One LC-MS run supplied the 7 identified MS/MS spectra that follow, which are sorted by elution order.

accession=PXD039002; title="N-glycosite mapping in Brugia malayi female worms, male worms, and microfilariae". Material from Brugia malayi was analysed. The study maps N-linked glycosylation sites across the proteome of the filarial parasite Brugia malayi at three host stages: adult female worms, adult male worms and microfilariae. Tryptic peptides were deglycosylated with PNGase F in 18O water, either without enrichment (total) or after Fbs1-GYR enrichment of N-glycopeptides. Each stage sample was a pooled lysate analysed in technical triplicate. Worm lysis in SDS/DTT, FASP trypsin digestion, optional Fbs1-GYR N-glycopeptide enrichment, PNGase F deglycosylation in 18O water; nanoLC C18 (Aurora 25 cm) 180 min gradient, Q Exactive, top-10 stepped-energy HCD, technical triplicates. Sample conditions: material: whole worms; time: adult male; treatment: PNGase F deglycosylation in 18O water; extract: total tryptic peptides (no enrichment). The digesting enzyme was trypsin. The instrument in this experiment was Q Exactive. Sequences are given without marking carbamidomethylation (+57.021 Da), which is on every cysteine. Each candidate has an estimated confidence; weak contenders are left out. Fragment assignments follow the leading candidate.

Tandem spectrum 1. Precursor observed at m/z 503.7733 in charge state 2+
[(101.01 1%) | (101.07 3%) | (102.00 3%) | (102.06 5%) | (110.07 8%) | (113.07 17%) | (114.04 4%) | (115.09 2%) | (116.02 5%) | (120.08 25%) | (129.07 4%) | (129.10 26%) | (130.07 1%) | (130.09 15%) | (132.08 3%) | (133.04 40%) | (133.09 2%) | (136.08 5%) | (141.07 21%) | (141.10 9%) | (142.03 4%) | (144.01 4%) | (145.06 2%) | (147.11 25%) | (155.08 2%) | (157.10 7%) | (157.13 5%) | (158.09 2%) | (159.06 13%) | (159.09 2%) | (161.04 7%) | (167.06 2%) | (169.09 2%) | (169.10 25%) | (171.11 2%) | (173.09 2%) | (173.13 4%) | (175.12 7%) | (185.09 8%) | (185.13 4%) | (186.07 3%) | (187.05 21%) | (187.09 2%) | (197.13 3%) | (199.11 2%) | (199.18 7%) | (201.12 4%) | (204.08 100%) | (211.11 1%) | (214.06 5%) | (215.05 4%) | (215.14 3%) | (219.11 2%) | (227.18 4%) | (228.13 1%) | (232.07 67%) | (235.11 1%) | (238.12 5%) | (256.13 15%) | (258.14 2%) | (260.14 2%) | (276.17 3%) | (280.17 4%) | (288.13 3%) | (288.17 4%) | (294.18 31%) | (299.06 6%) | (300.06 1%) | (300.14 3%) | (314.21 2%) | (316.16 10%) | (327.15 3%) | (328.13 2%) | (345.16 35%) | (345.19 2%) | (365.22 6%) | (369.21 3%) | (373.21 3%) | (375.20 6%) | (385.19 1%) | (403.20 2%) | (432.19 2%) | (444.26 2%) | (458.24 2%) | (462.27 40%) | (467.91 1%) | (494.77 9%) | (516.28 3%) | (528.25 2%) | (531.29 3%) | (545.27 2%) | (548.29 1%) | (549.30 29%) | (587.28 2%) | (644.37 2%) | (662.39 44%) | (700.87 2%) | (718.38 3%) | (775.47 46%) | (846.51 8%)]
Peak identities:
y1 +K: 147.11
y2 +F: 294.18
y3 +A: 365.22
y4 +P: 462.27
y5 +S: 549.30
y6 +L: 662.39
y7 +I: 775.47
y8 +A: 846.51
b2 +CA: 232.07
b3 +I: 345.16
b4 +L: 458.24
b5 +S: 545.27
y1-H2O: 129.10
y1-NH3: 130.09
y2-H2O: 276.17
y4-H2O: 444.26
y5-H2O: 531.29
y6-H2O: 644.37
b2-H2O: 214.06
b3-H2O: 327.15
a1: 133.04
a2: 204.08
precursor-H2O++: 494.77
int(PA-CO): 141.10
int(SP-CO): 157.10
int(AI-CO): 157.13
int(PA): 169.10
int(LS-CO): 173.13
int(SP): 185.09
int(AI): 185.13
int(IL-CO): 199.18
int(LS): 201.12
int(AF): 219.11
int(IL): 227.18
int(SPA-H2O): 238.12
int(SPA): 256.13
int(ILS): 314.21
int(PAF): 316.16
int(LSPA): 369.21
int(SPAF): 403.20
imm(F): 120.08
Ranking:
1. CAILSPAFK, 0.99
Observed mass: 1005.532 Da

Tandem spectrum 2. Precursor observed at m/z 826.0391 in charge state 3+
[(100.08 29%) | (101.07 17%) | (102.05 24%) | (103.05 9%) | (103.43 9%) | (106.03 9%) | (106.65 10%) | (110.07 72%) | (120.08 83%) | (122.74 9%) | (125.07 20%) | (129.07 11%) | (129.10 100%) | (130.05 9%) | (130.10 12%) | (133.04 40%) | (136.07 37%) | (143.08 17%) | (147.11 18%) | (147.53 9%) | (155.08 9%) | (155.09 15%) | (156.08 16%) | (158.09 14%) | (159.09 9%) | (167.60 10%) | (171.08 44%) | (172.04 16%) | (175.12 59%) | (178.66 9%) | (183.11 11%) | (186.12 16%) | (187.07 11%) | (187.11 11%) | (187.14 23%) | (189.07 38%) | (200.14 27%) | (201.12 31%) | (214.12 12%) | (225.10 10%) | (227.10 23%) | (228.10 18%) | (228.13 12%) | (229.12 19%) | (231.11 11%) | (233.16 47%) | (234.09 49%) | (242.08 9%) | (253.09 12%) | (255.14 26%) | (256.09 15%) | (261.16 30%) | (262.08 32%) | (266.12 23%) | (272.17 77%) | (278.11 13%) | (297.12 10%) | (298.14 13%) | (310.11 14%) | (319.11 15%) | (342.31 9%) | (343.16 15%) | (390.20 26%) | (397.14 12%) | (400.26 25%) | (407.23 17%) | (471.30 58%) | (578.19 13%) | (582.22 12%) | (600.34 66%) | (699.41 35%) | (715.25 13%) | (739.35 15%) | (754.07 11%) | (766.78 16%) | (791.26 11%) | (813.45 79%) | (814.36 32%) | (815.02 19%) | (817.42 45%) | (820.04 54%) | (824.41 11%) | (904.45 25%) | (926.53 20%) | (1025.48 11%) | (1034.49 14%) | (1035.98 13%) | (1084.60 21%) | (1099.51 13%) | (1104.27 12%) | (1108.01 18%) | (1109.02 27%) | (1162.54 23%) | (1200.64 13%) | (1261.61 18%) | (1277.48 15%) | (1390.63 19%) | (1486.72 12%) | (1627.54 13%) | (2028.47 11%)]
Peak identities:
y1 +R: 175.12
y2 +P: 272.17
y3 +K: 400.26
y4 +A: 471.30
y5 +E: 600.34
y6 +V: 699.41
y7 +N: 813.45
y7++: 407.23
y8 +L: 926.53
y10 +GT: 1084.60
y14: 1486.72
y15++ +F: 817.42
y19++: 1035.98
y21++ +GS: 1108.01
b2 +CT: 262.08
b3 +G: 319.11
b6 +SGD: 578.19
b7 +H: 715.25
b12: 1277.48
y1-NH3: 158.09
y2-NH3: 255.14
y21-NH3++: 1099.51
b15-H2O++: 766.78
a1: 133.04
a2: 234.09
precursor-H2O+++: 820.04
int(NV-CO): 186.12
int(AK): 200.14
int(VE-CO): 201.12
int(NV): 214.12
int(DH-CO): 225.10
int(LN): 228.13
int(VE): 229.12
int(DH): 253.09
int(HQ): 266.12
int(GDH): 310.11
int(NVE): 343.16
int(SGDH): 397.14
imm(Q): 101.07
imm(E): 102.05
imm(H): 110.07
imm(F): 120.08
Ranking:
1. CTGSGDHQFATDDGTLNVEAKPR, 0.90
Observed mass: 2475.095 Da

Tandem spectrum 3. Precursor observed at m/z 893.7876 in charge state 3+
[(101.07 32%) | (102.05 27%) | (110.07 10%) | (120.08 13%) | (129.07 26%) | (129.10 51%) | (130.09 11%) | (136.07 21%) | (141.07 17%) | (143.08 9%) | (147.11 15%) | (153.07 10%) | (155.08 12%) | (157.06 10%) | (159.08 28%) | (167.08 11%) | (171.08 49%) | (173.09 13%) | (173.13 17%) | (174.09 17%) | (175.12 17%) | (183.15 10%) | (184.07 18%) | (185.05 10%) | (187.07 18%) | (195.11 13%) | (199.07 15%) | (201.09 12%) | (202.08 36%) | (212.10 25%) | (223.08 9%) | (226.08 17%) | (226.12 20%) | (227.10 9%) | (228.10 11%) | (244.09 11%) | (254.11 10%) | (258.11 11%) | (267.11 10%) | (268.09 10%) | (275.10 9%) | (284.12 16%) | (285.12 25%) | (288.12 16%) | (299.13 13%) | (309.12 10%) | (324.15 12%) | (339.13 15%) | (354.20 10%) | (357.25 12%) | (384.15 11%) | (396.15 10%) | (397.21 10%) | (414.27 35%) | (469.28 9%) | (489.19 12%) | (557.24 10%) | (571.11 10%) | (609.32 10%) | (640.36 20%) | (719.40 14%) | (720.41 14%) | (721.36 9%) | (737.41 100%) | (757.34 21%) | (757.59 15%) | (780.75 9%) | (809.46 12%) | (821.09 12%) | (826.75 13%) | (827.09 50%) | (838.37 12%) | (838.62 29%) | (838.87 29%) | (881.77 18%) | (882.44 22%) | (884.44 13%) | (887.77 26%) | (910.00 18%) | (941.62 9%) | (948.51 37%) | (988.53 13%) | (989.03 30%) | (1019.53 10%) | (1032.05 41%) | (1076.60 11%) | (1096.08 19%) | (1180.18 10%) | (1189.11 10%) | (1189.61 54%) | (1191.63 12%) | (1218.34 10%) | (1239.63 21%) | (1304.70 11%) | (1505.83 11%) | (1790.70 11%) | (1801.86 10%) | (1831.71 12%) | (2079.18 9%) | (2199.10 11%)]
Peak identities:
y1 +K: 147.11
y3 +PL: 357.25
y4 +G: 414.27
y6 +PE: 640.36
y7 +P: 737.41
y9 +PN: 948.51
y10 +K: 1076.60
y11 +D: 1191.63
y12 +L: 1304.70
y15++ +LTV: 809.46
y19++: 988.53
y20++ +S: 1032.05
y21++ +Q: 1096.08
y23++ +GE: 1189.11
y24++ +T: 1239.63
b2 +NS: 202.08
b5 +TGE: 489.19
y1-H2O: 129.10
y1-NH3: 130.09
y7-H2O: 719.40
b2-H2O: 184.07
b2-NH3: 185.05
b3-H2O: 285.12
a2: 174.09
precursor-H2O+++: 887.77
int(PEG): 284.12
int(TGE): 288.12
int(PPE): 324.15
int(EGPL): 397.21
imm(Q): 101.07
imm(E): 102.05
Ranking:
1. NSTGEQSGTAELTVLDKPNPPEGPLK, 0.99
Observed mass: 2678.341 Da

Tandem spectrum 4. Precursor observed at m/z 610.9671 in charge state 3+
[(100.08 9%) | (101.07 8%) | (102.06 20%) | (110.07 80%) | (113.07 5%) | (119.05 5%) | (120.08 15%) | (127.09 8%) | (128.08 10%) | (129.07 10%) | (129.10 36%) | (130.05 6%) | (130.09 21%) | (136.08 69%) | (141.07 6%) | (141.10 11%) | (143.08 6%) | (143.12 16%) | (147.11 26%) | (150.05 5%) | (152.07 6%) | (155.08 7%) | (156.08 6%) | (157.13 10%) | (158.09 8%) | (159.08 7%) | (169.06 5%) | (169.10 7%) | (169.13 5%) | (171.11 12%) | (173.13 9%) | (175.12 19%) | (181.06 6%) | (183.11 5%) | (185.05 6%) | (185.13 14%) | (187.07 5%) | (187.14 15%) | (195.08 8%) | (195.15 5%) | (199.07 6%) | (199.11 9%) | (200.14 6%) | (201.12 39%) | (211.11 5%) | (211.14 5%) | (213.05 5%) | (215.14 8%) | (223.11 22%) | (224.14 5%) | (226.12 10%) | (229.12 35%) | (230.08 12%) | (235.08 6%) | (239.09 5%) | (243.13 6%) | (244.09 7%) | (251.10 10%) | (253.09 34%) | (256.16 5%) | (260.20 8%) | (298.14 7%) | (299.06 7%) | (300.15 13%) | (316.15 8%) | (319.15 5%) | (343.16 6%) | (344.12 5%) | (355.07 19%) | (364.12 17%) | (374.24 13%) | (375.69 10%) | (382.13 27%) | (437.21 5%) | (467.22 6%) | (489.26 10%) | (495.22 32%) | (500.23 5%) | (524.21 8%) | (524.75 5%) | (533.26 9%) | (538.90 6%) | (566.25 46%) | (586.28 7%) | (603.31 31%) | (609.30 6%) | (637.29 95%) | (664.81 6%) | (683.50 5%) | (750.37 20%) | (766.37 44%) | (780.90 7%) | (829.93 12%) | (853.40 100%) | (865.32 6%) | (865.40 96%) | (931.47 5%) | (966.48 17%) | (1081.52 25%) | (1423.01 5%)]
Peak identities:
y1 +K: 147.11
y2 +L: 260.20
y3 +N: 374.24
y4 +D: 489.26
y5 +N: 603.31
y6 +Y: 766.37
y7 +S: 853.40
y8 +I: 966.48
y9 +D: 1081.52
b2 +HD: 253.09
b3 +E: 382.13
b4 +I: 495.22
b5 +A: 566.25
b6 +A: 637.29
b6++: 319.15
b7 +I: 750.37
b7++: 375.69
b8 +D: 865.40
b10++ +IS: 533.26
y1-H2O: 129.10
y1-NH3: 130.09
y5-NH3: 586.28
y14-H2O++: 780.90
b2-H2O: 235.08
b3-H2O: 364.12
a4: 467.22
a6: 609.30
int(AA): 143.08
int(IA-CO): 157.13
int(IS-CO): 173.13
int(IS-H2O): 183.11
int(IA): 185.13
int(IS): 201.12
int(EI-CO): 215.14
int(SY-CO): 223.11
int(ID): 229.12
int(ND): 230.08
int(EI): 243.13
int(SY): 251.10
int(IAA): 256.16
int(DIS-H2O): 298.14
int(AID): 300.15
int(DIS): 316.15
int(DNL): 343.16
int(NDN): 344.12
imm(E): 102.06
imm(H): 110.07
imm(Y): 136.08
Ranking:
1. HDEIAAIDISYNDNLK, 0.99
Observed mass: 1829.879 Da

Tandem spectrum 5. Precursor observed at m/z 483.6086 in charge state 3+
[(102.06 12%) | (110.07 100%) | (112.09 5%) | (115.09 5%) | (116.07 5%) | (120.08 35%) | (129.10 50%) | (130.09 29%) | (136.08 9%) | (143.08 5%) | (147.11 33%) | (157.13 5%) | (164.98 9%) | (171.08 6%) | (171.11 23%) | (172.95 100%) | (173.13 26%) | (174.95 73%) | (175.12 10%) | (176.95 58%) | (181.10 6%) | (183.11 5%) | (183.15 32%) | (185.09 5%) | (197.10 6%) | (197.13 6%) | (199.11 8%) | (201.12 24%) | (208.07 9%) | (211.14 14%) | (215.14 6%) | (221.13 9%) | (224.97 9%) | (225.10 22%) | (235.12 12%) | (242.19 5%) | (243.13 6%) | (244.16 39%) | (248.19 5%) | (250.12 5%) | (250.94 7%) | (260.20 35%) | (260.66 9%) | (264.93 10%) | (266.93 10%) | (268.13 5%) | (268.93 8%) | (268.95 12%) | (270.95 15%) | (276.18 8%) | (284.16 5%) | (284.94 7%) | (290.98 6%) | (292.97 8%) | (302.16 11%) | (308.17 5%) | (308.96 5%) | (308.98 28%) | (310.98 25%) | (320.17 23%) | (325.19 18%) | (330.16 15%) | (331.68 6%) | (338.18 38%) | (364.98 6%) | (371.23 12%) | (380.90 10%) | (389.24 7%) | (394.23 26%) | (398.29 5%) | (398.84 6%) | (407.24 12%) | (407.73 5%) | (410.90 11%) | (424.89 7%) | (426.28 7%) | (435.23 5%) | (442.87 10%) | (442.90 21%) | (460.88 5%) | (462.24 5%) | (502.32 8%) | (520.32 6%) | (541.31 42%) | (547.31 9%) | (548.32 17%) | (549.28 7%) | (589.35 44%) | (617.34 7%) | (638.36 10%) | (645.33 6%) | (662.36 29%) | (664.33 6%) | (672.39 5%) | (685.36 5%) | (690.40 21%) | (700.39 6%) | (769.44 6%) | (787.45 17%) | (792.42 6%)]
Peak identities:
y1 +K: 147.11
y2 +L: 260.20
y3 +E: 389.24
y4 +L: 502.32
y5 +S: 589.35
y6 +T: 690.40
y7 +P: 787.45
y7++: 394.23
b2 +LS: 201.12
b3 +H: 338.18
b4 +P: 435.23
b5 +I: 548.32
b6 +N: 662.36
b6++: 331.68
y1-H2O: 129.10
y1-NH3: 130.09
y2-H2O: 242.19
y3-H2O: 371.23
y6-H2O: 672.39
y7-H2O: 769.44
y10-H2O++: 547.31
b2-H2O: 183.11
b3-H2O: 320.17
b6-NH3: 645.33
a2: 173.13
a4: 407.24
a5: 520.32
int(PIN): 325.19
int(SLE): 330.16
int(HPIN): 462.24
imm(E): 102.06
imm(H): 110.07
Ranking:
1. LSHPINPTSLELK, 0.99
Observed mass: 1447.804 Da

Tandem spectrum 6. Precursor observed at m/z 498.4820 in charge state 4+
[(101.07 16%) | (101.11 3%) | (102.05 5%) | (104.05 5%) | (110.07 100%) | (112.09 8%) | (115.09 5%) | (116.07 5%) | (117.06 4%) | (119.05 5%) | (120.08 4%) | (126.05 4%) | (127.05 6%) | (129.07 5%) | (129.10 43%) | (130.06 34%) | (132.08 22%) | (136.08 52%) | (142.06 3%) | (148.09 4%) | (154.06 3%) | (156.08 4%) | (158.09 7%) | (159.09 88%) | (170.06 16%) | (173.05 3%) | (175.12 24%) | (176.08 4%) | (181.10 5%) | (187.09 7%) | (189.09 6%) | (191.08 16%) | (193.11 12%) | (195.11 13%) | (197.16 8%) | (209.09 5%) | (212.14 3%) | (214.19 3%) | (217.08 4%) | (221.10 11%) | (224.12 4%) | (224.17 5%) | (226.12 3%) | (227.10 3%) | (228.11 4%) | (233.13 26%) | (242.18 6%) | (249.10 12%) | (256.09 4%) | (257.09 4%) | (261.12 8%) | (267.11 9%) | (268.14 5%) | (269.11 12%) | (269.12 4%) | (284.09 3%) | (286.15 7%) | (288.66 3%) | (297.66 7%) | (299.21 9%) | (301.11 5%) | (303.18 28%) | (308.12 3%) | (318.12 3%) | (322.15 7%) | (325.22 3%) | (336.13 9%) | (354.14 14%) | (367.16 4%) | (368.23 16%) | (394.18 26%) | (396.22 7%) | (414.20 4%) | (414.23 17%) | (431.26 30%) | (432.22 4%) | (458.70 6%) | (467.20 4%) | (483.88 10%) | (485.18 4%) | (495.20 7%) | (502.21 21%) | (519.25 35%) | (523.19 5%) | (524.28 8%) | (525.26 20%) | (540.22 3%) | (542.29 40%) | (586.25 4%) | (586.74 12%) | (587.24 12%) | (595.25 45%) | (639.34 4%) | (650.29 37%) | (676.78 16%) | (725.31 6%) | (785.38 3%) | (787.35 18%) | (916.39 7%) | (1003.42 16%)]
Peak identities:
y1 +R: 175.12
y2 +Q: 303.18
y3 +E: 432.22
y4 +S: 519.25
y5 +M: 650.29
y6 +H: 787.35
y6++: 394.18
y7 +E: 916.39
y7++: 458.70
y8 +S: 1003.42
y8++: 502.21
y9++ +W: 595.25
y10++ +Y: 676.78
y11++ +P: 725.31
y11+++: 483.88
b2 +KL: 242.18
b3 +G: 299.21
b4 +D: 414.23
b5 +Q: 542.29
b6 +P: 639.34
y1-NH3: 158.09
y2-NH3: 286.15
y9-H2O++: 586.25
y9-NH3++: 586.74
b2-H2O: 224.17
b4-H2O: 396.22
b5-H2O: 524.28
b5-NH3: 525.26
b7-NH3: 785.38
a1: 101.11
a2: 214.19
int(GD): 173.05
int(SE-CO): 189.09
int(SE): 217.08
int(QP): 226.12
int(PY-CO): 233.13
int(EH-H2O): 249.10
int(PY): 261.12
int(EH): 267.11
int(HM): 269.11
int(GDQ): 301.11
int(SEH-H2O): 336.13
int(SEH): 354.14
int(LGDQ): 414.20
int(SEHM): 485.18
int(WSEH): 540.22
imm(Q): 101.07
imm(E): 102.05
imm(M): 104.05
imm(H): 110.07
imm(R-NH3): 112.09
imm(Y): 136.08
imm(W): 159.09
y9-NH3++ 13C: 587.24
Ranking:
1. KLGDQPYWSEHMSEQR, 0.99
Observed mass: 1989.899 Da

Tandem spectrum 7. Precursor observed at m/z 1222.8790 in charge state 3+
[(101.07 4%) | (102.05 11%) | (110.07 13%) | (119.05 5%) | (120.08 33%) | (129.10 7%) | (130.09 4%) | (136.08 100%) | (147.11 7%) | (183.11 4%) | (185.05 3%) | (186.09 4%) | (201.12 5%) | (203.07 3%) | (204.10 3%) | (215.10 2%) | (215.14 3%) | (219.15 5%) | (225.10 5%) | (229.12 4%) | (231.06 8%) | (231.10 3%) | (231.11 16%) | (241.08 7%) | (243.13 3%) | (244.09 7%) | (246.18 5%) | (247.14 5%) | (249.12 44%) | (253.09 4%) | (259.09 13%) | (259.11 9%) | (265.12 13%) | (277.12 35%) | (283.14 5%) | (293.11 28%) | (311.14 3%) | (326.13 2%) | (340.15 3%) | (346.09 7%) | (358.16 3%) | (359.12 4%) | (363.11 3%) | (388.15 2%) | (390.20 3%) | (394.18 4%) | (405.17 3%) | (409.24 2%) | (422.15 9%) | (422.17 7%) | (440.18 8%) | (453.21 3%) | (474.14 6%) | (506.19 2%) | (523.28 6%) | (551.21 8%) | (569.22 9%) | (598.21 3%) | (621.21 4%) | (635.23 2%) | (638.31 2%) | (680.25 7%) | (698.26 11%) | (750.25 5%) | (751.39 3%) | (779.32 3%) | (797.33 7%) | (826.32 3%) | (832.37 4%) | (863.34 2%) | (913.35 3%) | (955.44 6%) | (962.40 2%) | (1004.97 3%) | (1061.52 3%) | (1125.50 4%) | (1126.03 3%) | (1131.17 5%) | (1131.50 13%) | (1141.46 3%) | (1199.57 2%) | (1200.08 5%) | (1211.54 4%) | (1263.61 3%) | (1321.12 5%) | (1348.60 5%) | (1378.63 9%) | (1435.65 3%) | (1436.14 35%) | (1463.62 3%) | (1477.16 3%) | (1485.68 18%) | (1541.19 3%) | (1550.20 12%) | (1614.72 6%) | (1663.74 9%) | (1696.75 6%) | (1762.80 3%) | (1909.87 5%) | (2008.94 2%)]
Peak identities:
y1 +K: 147.11
y2 +V: 246.18
y3 +Y: 409.24
y4 +N: 523.28
y24++: 1435.65
b2 +EF: 277.12
b3 +Y: 440.18
b4 +E: 569.22
b5 +E: 698.26
b6 +V: 797.33
y1-H2O: 129.10
y1-NH3: 130.09
y26-NH3++: 1541.19
b2-H2O: 259.11
b3-H2O: 422.17
b4-H2O: 551.21
b5-H2O: 680.25
b6-H2O: 779.32
a1: 102.05
a2: 249.12
int(SL-H2O): 183.11
int(SL): 201.12
int(DD-CO): 203.07
int(VD): 215.10
int(EI-CO): 215.14
int(VF-CO): 219.15
int(HS): 225.10
int(EV): 229.12
int(DD): 231.06
int(EE-CO): 231.10
int(EE-H2O): 241.08
int(EI): 243.13
int(DQ): 244.09
int(VF): 247.14
int(DH): 253.09
int(EE): 259.09
int(YE-CO): 265.12
int(FY-CO): 283.14
int(YE): 293.11
int(FY): 311.14
int(EEV-H2O): 340.15
int(DDD): 346.09
int(EEV): 358.16
int(DDQ): 359.12
int(FEI): 390.20
int(QFE): 405.17
int(YEE): 422.15
int(SLDH): 453.21
int(DDDQ): 474.14
int(DDQF): 506.19
imm(Q): 101.07
imm(H): 110.07
imm(F): 120.08
imm(Y): 136.08
Ranking:
1. EFYEEVDDDQFEIVFVSLDHSEEDLNNYVK, 0.90
Observed mass: 3665.615 Da